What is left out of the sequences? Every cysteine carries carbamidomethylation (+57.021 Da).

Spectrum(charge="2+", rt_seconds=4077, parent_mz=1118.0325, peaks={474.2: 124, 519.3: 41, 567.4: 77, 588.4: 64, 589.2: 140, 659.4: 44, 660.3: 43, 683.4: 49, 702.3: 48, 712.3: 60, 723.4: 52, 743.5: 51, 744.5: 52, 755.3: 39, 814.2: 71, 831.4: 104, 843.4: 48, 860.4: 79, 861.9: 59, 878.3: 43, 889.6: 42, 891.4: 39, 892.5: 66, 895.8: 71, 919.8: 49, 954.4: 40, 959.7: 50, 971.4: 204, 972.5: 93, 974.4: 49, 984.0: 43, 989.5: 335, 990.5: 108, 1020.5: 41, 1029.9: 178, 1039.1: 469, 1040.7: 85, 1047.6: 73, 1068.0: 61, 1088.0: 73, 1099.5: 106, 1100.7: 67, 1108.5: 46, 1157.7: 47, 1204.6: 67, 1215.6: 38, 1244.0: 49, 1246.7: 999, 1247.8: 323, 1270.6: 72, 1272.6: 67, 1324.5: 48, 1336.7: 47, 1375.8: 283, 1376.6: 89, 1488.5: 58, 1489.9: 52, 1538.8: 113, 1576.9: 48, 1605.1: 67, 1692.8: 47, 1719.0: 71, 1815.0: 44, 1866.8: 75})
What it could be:
- SAPNFDDLEPETQMLETGIK (0.90)
Theoretical neutral mass: 2234.0413 Da
Intensity explained: 49%
From protein: ATP synthase subunit beta (atpD, U1F213)
Location: 132-151
Species: Cutibacterium granulosum
Order taken from the database: S1-A2, P3-F5, D6-L8, P10-E11, Q13-K20
Fragment assignments: 1246.7 = y11 | 1039.1 = y18++ | 989.5 = b9 | 1247.8 = y11 13C | 1375.8 = y12 | 971.4 = b9-H2O | 990.5 = b9 13C | 1376.6 = y12 13C | 860.4 = b8 | 1719.0 = y15 | 919.8 = y8 | 843.4 = b8-NH3 | 1020.5 = y9 | 1215.6 = b11

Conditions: The sample under study is from Cutibacterium granulosum DSM 20700. Protease used: trypsin. MS2 spectra: CID, acquired on Orbitrap Fusion Lumos. Fragment masses are of low resolution, good to about 0.5 m/z.